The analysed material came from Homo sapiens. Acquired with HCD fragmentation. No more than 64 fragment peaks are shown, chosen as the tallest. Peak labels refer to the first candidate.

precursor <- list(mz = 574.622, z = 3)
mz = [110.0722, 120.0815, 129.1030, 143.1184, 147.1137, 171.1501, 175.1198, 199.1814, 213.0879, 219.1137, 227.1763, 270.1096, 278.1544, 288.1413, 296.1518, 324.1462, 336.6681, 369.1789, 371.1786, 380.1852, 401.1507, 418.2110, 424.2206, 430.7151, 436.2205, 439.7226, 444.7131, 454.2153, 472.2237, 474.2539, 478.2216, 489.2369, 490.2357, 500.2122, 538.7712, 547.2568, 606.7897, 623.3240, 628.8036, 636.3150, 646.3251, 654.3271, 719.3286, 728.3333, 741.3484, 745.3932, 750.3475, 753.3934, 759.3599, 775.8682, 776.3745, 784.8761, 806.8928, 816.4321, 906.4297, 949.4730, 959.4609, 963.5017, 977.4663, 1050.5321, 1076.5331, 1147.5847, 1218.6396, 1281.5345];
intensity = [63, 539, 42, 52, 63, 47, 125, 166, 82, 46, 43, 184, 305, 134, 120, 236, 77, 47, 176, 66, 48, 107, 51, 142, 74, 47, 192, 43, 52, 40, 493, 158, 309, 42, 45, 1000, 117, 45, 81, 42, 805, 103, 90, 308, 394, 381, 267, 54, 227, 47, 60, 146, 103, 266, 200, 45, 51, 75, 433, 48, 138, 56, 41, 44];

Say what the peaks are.
y1	147.1137
y2	278.1544
y4	490.2357
y5	547.2568
y6	646.3251
y7	745.3932
y8	816.4321
y9	963.5017
y10	1050.5321
y11	1147.5847
b2	324.1462
b4	478.2216
b5^2	288.1413
b6^2	336.6681
b7	759.3599
b7^2	380.1852
b8	906.4297
b9	977.4663
b9^2	489.2369
b10	1076.5331
b10^2	538.7712
y1-H2O	129.1030
y4-H2O	472.2237
b7-H2O	741.3484
b7-H2O^2	371.1786
b8-H2O^2	444.7131
b9-H2O	959.4609
a2	296.1518
a9	949.4730
int. PD	213.0879
int. FA	219.1137
int. GPD	270.1096
int. VGPD	369.1789
int. GPDM	401.1507
int. PGPPS	436.2205
H immonium	110.0722
F immonium	120.0815

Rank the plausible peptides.
HWPGPPSFAVVGPDMK
Conf.: near certain, 99%